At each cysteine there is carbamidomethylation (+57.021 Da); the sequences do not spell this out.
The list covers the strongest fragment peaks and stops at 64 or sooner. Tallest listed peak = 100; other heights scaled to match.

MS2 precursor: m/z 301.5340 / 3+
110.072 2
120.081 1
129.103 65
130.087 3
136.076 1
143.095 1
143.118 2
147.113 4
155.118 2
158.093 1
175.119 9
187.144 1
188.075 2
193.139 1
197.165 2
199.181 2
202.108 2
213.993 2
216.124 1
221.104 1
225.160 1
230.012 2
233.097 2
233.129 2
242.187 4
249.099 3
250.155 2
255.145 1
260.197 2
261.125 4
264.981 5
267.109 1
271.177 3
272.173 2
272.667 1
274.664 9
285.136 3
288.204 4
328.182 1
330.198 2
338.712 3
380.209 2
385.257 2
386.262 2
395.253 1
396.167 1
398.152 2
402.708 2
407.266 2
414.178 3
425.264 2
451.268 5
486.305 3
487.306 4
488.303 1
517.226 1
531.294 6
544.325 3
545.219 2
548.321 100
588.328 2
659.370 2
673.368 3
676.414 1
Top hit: ILKPYIR
Confidence: 0.65
Could also be: IIKPYLR, 0.30
Observed mass: 901.580 Da
Peak annotations (best match):
* 136.076 = Y immonium
* 158.093 = y1-17
* 175.119 = y1
* 199.181 = a2
* 233.129 = int(PY-28)
* 242.187 = int(LK)
* 261.125 = int(PY)
* 271.177 = y2-17
* 274.664 = y4^2
* 288.204 = y2
* 330.198 = y5-17^2
* 338.712 = y5^2
* 395.253 = y6^2
* 451.268 = y3
* 531.294 = y4-17
* 548.321 = y4
* 676.414 = y5

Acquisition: Biological source: Homo sapiens. Enzyme: trypsin. The experiment used HCD for fragmentation.